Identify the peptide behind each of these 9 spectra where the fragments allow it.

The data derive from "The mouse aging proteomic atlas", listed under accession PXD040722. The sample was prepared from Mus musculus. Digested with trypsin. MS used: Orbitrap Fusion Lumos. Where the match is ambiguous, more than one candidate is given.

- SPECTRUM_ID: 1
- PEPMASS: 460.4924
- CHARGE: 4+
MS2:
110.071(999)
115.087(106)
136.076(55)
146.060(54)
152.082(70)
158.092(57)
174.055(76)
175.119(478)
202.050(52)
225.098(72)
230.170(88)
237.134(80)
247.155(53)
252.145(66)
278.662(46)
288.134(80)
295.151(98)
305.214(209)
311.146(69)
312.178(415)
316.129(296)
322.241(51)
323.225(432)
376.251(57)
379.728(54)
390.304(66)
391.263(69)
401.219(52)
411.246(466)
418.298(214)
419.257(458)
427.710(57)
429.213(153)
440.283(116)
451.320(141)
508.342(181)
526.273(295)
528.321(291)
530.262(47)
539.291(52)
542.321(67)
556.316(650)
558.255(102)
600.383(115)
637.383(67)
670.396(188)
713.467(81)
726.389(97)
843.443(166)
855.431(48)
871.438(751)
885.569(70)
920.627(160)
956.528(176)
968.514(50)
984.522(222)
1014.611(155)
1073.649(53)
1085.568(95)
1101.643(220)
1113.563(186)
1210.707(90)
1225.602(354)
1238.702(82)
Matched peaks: 175.119 [y1 +R], 312.178 [y2 +H], 411.246 [y3 +V], 526.273 [y4 +D], 726.389 [y6 +LS], 855.431 [y7 +E], 968.514 [y8 +L], 419.257 [b1 +[TMTpro]-N], 556.316 [b2 +H], 278.662 [b2 2+], 871.438 [b4 +PW[Dioxidation]], 984.522 [b5 +L], 1113.563 [b6 +E], 158.092 [y1-NH3], 295.151 [y2-NH3], 539.291 [b2-NH3], 427.710 [b4-NH3 2+], 391.263 [a1], 528.321 [a2], 843.443 [a4], 956.528 [a5], 1085.568 [a6], 237.134 [VH internal], 288.134 [PW[Dioxidation]-CO internal], 316.129 [PW[Dioxidation] internal], 429.213 [PW[Dioxidation]L internal], 558.255 [PW[Dioxidation]LE internal], 110.071 [H immonium], 305.214 [cleaved tag]
Best match: [TMTpro]-NHPW[Dioxidation]LELSDVHR
Estimated confidence: 90%
PTMs: a TMTpro tag on the N-terminus and dioxidation on W4; Elemental formula: C75[13C]7H124N22[15N]2O24; Theoretical neutral mass: 1837.9396 Da; Mass error: +0.5 ppm; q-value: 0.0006

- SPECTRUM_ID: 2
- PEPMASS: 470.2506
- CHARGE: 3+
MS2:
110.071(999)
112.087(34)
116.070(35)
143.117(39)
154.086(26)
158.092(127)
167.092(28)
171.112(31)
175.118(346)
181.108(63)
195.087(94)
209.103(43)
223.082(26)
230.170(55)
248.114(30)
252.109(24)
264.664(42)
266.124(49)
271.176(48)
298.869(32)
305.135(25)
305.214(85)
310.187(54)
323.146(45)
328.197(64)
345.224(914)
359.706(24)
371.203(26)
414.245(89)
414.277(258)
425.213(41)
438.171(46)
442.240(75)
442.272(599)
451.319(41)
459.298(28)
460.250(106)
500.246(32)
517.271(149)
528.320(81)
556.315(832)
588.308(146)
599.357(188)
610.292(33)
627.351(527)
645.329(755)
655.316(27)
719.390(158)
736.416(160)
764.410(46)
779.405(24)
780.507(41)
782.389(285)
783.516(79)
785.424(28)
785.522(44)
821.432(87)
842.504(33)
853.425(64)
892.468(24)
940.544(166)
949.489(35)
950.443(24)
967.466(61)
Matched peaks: 175.118 [y1 +R], 345.224 [y3 +GL], 460.250 [y4 +N[Deamidated]], 517.271 [y5 +G], 588.308 [y6 +A], 645.329 [y7 +G], 782.389 [y8 +H], 853.425 [y9 +A], 967.466 [y10 +N], 442.272 [b1 +[TMTpro]-H], 556.315 [b2 +N], 627.351 [b3 +A], 764.410 [b4 +H], 821.432 [b5 +G], 892.468 [b6 +A], 949.489 [b7 +G], 158.092 [y1-NH3], 271.176 [y2-NH3], 328.197 [y3-NH3], 442.240 [y4-H2O], 500.246 [y5-NH3], 950.443 [y10-NH3], 414.277 [a1], 528.320 [a2], 599.357 [a3], 736.416 [a4], 143.117 [GL-CO internal], 167.092 [HG-CO internal], 171.112 [GL internal], 181.108 [AH-CO internal], 195.087 [HG internal], 209.103 [AH internal], 266.124 [AHG internal], 323.146 [NAH internal], 110.071 [H immonium], 112.087 [R-NH3 immonium], 305.214 [cleaved tag]
Best match: [TMTpro]-HNAHGAGN[Deamidated]GLR
Estimated confidence: 99%
PTMs: a TMTpro tag on the N-terminus and deamidation on N8; Elemental formula: C52[13C]7H94N20[15N]2O18; Theoretical neutral mass: 1407.7292 Da; Mass error: +0.5 ppm; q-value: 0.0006

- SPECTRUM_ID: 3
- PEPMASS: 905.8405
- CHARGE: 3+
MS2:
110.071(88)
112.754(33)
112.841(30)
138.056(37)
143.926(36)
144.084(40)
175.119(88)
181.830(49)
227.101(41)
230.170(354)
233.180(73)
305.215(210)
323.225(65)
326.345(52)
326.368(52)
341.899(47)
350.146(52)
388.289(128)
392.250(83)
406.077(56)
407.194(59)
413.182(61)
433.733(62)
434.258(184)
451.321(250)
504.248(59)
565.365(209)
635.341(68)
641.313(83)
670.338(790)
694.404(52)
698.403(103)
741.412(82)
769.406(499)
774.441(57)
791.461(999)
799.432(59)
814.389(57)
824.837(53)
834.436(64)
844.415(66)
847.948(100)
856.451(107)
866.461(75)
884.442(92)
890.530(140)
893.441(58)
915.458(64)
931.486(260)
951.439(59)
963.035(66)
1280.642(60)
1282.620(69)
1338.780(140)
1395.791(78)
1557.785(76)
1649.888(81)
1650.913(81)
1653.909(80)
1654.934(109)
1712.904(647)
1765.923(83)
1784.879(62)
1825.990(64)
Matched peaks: 451.321 [y1 +K[TMTpro]], 565.365 [y2 +N], 694.404 [y3 +E], 791.461 [y4 +P], 890.530 [y5 +V], 434.258 [b1 +[TMTpro]-E], 1338.780 [b6], 1395.791 [b7 +G], 698.403 [b7 2+], 1712.904 [b9 +W[Oxidation]D], 1825.990 [b10 +I], 963.035 [b11 2+ +V], 774.441 [y4-NH3], 847.948 [b9-H2O 2+], 305.215 [cleaved tag]
Best match: [TMTpro]-ELK[TMTpro]ETEGW[Oxidation]DIVPENK[TMTpro]
Estimated confidence: 75%

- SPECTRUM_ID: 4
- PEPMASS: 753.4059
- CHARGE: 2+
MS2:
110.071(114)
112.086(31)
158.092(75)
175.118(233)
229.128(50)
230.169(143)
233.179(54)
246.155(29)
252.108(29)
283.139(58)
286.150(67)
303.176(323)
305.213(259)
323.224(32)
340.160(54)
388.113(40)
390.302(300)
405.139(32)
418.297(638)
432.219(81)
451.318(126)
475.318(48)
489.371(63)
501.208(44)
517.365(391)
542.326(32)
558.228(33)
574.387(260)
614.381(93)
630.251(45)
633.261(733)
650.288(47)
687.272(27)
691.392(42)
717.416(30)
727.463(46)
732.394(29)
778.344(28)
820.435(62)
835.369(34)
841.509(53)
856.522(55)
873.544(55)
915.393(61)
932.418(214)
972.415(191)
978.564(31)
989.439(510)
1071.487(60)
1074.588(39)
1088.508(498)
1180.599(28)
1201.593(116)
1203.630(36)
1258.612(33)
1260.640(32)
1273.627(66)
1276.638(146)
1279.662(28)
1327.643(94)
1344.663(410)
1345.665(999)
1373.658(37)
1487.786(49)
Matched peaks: 175.118 [y1 +R], 246.155 [y2 +A], 303.176 [y3 +G], 432.219 [y4 +E], 650.288 [y5 +W[Dioxidation]], 778.344 [y6 +Q], 835.369 [y7 +G], 932.418 [y8 +P], 989.439 [y9 +G], 1088.508 [y10 +V], 418.297 [b1 +[TMTpro]-L], 517.365 [b2 +V], 574.387 [b3 +G], 856.522 [b6 +PGQ], 1074.588 [b7 +W[Dioxidation]], 1203.630 [b8 +E], 1260.640 [b9 +G], 158.092 [y1-NH3], 229.128 [y2-NH3], 286.150 [y3-NH3], 633.261 [y5-NH3], 915.393 [y8-NH3], 972.415 [y9-NH3], 1071.487 [y10-NH3], 390.302 [a1], 489.371 [a2], 283.139 [PGQ internal], 340.160 [GPGQ internal], 405.139 [W[Dioxidation]EG internal], 501.208 [PGQW[Dioxidation] internal], 630.251 [PGQW[Dioxidation]E internal], 687.272 [PGQW[Dioxidation]EG internal], 112.086 [R-NH3 immonium], 305.213 [cleaved tag]
Best match: [TMTpro]-LVGPGQW[Dioxidation]EGAR
Estimated confidence: 90%
PTMs: a TMTpro tag on the N-terminus and dioxidation on W7; Elemental formula: C60[13C]7H105N17[15N]2O20; Theoretical neutral mass: 1504.7959 Da; Mass error: +0.9 ppm; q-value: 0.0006

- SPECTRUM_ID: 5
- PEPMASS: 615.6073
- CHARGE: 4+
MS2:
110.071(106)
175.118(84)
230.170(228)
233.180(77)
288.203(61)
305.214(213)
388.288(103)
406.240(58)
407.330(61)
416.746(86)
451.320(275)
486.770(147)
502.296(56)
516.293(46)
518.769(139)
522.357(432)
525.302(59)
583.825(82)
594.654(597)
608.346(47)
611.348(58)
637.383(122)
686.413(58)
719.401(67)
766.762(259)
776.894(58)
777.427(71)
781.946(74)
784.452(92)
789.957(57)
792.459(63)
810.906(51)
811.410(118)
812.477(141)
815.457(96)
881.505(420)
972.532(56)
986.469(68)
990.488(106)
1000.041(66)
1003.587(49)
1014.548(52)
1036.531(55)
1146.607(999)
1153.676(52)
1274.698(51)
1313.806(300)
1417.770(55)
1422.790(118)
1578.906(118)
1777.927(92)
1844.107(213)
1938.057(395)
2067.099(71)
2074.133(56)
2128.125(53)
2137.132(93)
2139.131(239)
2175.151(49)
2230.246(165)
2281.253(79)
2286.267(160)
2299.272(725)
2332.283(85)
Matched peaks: 451.320 [y1 +K[TMTpro]], 522.357 [y2 +A], 637.383 [y3 +D], 784.452 [y4 +F], 881.505 [y5 +P], 1313.806 [y6 +K[TMTpro]], 416.746 [b4 2+], 516.293 [b6 2+ +AQ], 1146.607 [b7 +N[Deamidated]], 1578.906 [b8 +K[TMTpro]], 789.957 [b8 2+], 608.346 [b10 3+ +PF], 1938.057 [b11 +D], 686.413 [b3-NH3], 815.457 [b4-NH3], 1014.548 [b6-NH3], 611.348 [precursor-NH3 4+], 792.459 [N[Deamidated]K[TMTpro]PF internal], 305.214 [cleaved tag]
Best match: [TMTpro]-ERIEAQN[Deamidated]K[TMTpro]PFDAK[TMTpro]
Estimated confidence: 95%
PTMs: a TMTpro tag on the N-terminus, deamidation on N7, a TMTpro tag on K8 and a TMTpro tag on K13; Elemental formula: C91[13C]21H182N22[15N]6O32; Theoretical neutral mass: 2458.4002 Da; Mass error: -0.0 ppm; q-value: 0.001

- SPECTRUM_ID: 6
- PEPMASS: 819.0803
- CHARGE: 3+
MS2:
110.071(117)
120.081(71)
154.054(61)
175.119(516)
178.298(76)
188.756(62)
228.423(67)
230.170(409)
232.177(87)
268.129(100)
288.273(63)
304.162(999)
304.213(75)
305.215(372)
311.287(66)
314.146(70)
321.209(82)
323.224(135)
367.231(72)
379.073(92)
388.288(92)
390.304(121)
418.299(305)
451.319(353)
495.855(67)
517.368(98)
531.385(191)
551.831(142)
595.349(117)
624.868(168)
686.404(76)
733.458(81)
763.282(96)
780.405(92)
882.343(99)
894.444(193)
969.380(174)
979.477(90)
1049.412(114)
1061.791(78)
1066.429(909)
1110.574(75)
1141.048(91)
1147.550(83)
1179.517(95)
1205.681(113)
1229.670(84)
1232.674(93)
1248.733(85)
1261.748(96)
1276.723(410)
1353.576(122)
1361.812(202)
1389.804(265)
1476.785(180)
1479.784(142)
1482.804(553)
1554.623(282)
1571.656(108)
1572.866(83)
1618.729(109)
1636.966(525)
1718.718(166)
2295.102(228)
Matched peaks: 175.119 [y1 +R], 304.162 [y2 +E], 882.343 [y7], 969.380 [y8 +S], 1066.429 [y9 +P], 1179.517 [y10 +L], 1353.576 [y12 +SS], 1571.656 [y13 +W[+31.9898]], 1718.718 [y14 +F], 551.831 [b3 2+ +[+304.2071]-K[+304.2071]FW[+31.9898]], 595.349 [b4 2+ +S], 1276.723 [b5 +S], 1389.804 [b6 +L], 1141.048 [b14 2+], 763.282 [y6-H2O], 1049.412 [y9-NH3], 1554.623 [y13-NH3], 686.404 [b6-H2O 2+], 1248.733 [a5], 1361.812 [a6], 379.073 [C[+45.9877]ND internal], 120.081 [F immonium], 305.215 [cleaved tag]
Best match: [+304.2071]-K[+304.2071]FW[+31.9898]SSLPSTVC[+45.9877]NDER
Estimated confidence: 40%

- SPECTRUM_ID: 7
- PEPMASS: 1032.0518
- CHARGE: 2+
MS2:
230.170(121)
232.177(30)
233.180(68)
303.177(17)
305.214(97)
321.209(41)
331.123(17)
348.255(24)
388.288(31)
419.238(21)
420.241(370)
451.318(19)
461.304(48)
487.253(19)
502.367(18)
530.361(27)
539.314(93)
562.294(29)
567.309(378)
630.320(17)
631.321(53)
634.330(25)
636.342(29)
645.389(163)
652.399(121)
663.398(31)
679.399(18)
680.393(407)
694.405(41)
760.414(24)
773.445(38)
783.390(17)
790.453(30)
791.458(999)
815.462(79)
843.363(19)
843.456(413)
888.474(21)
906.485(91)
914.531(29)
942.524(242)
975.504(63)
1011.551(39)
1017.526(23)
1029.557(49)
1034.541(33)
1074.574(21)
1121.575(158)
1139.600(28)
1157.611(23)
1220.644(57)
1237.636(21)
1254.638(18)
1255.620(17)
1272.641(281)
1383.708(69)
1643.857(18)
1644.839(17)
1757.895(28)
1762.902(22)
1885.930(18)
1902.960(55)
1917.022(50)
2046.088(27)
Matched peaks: 694.405 [y3 +K[TMTpro]DQ], 791.458 [y4 +P], 906.485 [y5 +D], 1034.541 [y6 +Q], 1121.575 [y7 +S], 1220.644 [y8 +V], 1383.708 [y9 +Y], 1643.857 [y11 +FI], 420.241 [b1 +[TMTpro]-D], 567.309 [b2 +F], 680.393 [b3 +I], 843.456 [b4 +Y], 942.524 [b5 +V], 1029.557 [b6 +S], 1157.611 [b7 +Q], 1272.641 [b8 +D], 1917.022 [b11 +PK[TMTpro]D], 773.445 [y4-H2O], 888.474 [y5-H2O], 1011.551 [b6-H2O], 1139.600 [b7-H2O], 1254.638 [b8-H2O], 1255.620 [b8-NH3], 539.314 [a2], 652.399 [a3], 815.462 [a4], 914.531 [a5], 331.123 [SQD internal], 502.367 [PK[TMTpro]-CO internal], 530.361 [PK[TMTpro] internal], 645.389 [DPK[TMTpro] internal], 760.414 [DPK[TMTpro]D internal], 305.214 [cleaved tag]
Best match: [TMTpro]-DFIYVSQDPK[TMTpro]DQ
Estimated confidence: 99%
PTMs: a TMTpro tag on the N-terminus and a TMTpro tag on K10; Elemental formula: C81[13C]14H145N17[15N]4O29; Theoretical neutral mass: 2062.0868 Da; Mass error: +1.1 ppm; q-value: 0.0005

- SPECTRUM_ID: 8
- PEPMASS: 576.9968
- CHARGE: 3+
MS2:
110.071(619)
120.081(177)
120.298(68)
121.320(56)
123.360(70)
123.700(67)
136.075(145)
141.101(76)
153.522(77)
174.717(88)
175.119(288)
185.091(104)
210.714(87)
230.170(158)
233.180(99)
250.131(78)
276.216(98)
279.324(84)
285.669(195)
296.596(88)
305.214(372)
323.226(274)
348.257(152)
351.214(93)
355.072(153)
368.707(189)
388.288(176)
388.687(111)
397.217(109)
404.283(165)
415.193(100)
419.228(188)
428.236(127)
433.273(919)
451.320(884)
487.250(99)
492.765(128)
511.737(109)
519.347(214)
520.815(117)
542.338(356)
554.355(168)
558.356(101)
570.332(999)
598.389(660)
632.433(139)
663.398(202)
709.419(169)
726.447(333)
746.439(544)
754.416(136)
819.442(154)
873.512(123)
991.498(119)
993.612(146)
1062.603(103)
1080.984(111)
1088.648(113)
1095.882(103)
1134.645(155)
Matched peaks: 451.320 [y1 +K[TMTpro]], 598.389 [y2 +F], 726.447 [y3 +Q], 873.512 [y4 +F], 433.273 [b1 +[TMTpro]-Q], 570.332 [b2 +H], 285.669 [b2 2+], 754.416 [b4 +PS], 428.236 [b5 2+ +T], 709.419 [y3-NH3], 368.707 [b4-H2O 2+], 419.228 [b5-H2O 2+], 492.765 [b6-H2O 2+], 542.338 [a2], 185.091 [PS internal], 110.071 [H immonium], 120.081 [F immonium], 305.214 [cleaved tag]
Best match: [TMTpro]-QHPSTFQFK[TMTpro] with an M+1 precursor
Estimated confidence: 99%
PTMs: a TMTpro tag on the N-terminus and a TMTpro tag on K9; Elemental formula: C68[13C]14H124N16[15N]4O20; Theoretical neutral mass: 1726.9652 Da; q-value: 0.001

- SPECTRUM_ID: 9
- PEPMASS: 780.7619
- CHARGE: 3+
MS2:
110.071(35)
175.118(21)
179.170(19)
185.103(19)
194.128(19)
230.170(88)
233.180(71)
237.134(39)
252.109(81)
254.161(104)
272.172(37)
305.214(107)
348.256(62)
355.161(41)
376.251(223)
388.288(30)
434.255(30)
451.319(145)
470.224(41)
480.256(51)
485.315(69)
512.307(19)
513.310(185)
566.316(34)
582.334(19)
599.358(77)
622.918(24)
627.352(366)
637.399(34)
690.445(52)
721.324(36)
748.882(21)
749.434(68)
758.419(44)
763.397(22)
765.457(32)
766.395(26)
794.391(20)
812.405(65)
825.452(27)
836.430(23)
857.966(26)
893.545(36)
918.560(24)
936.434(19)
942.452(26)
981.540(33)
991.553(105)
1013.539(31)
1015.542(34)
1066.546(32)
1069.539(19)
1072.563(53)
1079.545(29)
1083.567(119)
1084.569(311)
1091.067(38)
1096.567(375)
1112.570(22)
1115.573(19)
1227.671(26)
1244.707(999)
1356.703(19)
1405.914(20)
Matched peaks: 451.319 [y1 +K[TMTpro]], 637.399 [y2 +W], 765.457 [y3 +Q], 991.553 [y5 +PE], 1244.707 [y7 +PR], 758.419 [y10 2+ +GVD], 376.251 [b1 +[TMTpro]-A], 513.310 [b2 +H], 627.352 [b3 +N], 825.452 [b5 +PT], 981.540 [b7 +GV], 1096.567 [b8 +D], 1227.671 [y7-NH3], 1079.545 [b8-NH3], 348.256 [a1], 485.315 [a2], 599.358 [a3], 252.109 [HN internal], 254.161 [PR internal], 355.161 [PEQ internal], 470.224 [PTGVD internal], 480.256 [PRPE internal], 794.391 [PRPEQW internal], 110.071 [H immonium], 305.214 [cleaved tag]
Best match: [TMTpro]-AHNPTGVDPRPEQWK[TMTpro]
Estimated confidence: 99%
PTMs: a TMTpro tag on the N-terminus and a TMTpro tag on K15; Elemental formula: C92[13C]14H164N26[15N]4O29; Theoretical neutral mass: 2339.2632 Da; Mass error: +0.3 ppm; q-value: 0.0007